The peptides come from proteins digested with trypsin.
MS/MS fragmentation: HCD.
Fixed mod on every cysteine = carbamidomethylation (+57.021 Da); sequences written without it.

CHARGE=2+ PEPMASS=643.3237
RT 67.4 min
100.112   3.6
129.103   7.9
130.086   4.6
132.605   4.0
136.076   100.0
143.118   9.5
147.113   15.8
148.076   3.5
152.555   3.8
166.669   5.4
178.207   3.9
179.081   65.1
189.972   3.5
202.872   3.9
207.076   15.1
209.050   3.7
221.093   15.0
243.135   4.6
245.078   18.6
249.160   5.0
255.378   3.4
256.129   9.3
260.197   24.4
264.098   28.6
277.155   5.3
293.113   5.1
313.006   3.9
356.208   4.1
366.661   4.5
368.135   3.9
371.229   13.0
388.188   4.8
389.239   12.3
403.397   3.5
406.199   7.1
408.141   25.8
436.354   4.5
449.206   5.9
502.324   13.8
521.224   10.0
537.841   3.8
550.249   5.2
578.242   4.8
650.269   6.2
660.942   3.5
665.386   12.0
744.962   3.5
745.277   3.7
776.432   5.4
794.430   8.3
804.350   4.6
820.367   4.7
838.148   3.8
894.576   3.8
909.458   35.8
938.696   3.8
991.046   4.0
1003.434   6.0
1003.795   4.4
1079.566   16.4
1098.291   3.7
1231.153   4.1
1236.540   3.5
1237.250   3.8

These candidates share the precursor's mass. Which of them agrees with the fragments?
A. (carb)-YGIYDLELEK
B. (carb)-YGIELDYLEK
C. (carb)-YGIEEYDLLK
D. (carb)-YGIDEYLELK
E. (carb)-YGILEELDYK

D fits best.

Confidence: 0.99
Ion assignments: 129.10 y1-H2O, 130.09 y1-NH3, 136.08 immonium Y, 147.11 y1, 179.08 a1, 207.08 b1, 243.14 internal LE, 245.08 internal DE, 249.16 internal YL-CO, 260.20 y2, 264.10 b2, 277.16 internal YL, 293.11 internal EY, 371.23 y3-H2O, 388.19 internal EYL-H2O, 389.24 y3, 406.20 internal EYL, 408.14 internal DEY, 502.32 y4, 521.22 internal IDEY, 665.39 y5, 794.43 y6, 909.46 y7, 1079.57 y9